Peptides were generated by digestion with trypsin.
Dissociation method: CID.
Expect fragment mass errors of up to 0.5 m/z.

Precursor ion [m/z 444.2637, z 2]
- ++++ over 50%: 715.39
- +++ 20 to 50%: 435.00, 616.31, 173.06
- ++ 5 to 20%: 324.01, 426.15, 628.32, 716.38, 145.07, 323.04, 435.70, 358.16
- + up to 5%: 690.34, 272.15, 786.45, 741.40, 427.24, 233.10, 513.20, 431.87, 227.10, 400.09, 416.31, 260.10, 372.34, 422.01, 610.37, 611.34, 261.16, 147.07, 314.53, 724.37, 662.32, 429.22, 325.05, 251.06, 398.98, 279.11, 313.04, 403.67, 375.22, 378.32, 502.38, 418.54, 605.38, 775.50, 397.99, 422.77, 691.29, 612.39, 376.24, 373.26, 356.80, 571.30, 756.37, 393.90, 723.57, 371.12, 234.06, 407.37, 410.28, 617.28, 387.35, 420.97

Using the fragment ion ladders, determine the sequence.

Neutral precursor mass: 886.513 Da, from m/z 444.2637 at charge 2+.

y series, C-terminal residue first, counted from water plus a proton (19.018):
y1 147.07: +128.05 = K/Q
y2 260.10: +113.03 = L/I
y4 502.38: +242.28 = a gap (could be E + L/I, or K/Q + N, in either order)
y5 616.31: +113.93 = N
y6 715.39: +99.08 = V
y7 786.45: +71.06 = A
MH+ minus the last y ion: 101.07 = T

Reading the b ions from the N-terminus, with a proton (1.007) as the start:
b2 173.06: +172.05 = a gap (could be A + T, or D + G, in either order)
b3 272.15: +99.09 = V
b(n) 628.32: +356.17 = residues not identified by this step
b(n) 741.40: +113.08 = L/I
Subtract the last b ion from the whole peptide (MH+, less water): 128.11 = K/Q

Partial sequence: TAVN[gap 242.28]L(K/Q). I and L are not distinguished.

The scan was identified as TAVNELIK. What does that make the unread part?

242.28: EL, 242.127 by calculation
Calculated mass 886.512 Da; observed 886.513 Da.

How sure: confident, 99%
Assignments: {"a2": 145.07, "y1": 147.07, "b2": 173.06, "y2": 260.10, "b3": 272.15, "parent-H2O++": 435.00, "y4": 502.38, "b6-H2O": 610.37, "y5": 616.31, "y5 iso1": 617.28, "b6": 628.32, "y6": 715.39, "y6 iso1": 716.38, "b7-NH3": 724.37, "b7": 741.40, "y7": 786.45}